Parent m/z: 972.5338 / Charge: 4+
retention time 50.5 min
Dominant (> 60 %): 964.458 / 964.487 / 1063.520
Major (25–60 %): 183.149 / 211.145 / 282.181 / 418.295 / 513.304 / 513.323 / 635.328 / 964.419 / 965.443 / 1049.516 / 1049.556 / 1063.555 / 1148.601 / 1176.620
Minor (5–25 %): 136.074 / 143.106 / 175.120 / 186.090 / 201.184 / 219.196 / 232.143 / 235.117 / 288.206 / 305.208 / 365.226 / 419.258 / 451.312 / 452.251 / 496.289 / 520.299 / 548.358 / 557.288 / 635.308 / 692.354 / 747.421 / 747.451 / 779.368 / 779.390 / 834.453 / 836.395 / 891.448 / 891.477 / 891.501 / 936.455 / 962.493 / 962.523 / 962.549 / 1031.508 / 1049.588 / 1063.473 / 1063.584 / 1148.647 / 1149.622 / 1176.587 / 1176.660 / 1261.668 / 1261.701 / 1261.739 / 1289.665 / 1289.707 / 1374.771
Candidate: (+304.21)-NTDGSGQVIIPIATSPTISEVQLLVSAGSPHPAIGR
Confidence in the match: confident, 99%
Alternatives: n/a
Calculated mass: 3886.1107 Da
Precursor mass error: -1.2 ppm
Bond coverage: 21 of 35
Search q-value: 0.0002
From protein: C4a anaphylatoxin (A0ABI7YU38)
Residues the ladder does not order: P11-Q22, P30-H31, P32-I34
Fragment matches: b8 at 1063.52, b7 at 964.46, y11 at 1049.56, int(IP-CO) at 183.15, int(IP) at 211.15, b9 at 1176.62, b3 at 635.33, y5 at 513.32, y12 at 1148.60, int(PIA) at 282.18, b5 at 779.39, b1 at 419.26, y13 at 1261.70, y7 at 747.42, b2 at 520.30, b10 at 1289.71, y9 at 891.48, b6 at 836.40, y10 at 962.52, b4 at 692.35, y8 at 834.45, y14 at 1374.77, y2 at 232.14, y1 at 175.12, y5-NH3 at 496.29, int(PH) at 235.12

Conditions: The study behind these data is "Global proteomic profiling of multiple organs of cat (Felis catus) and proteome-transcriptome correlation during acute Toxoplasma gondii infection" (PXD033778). Sample from Felis catus. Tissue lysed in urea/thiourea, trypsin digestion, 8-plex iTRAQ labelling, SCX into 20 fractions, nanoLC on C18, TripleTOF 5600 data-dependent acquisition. The sample: time: 7 days post-infection. Digested with trypsin. The experiment used TripleTOF 5600 as its mass spectrometer.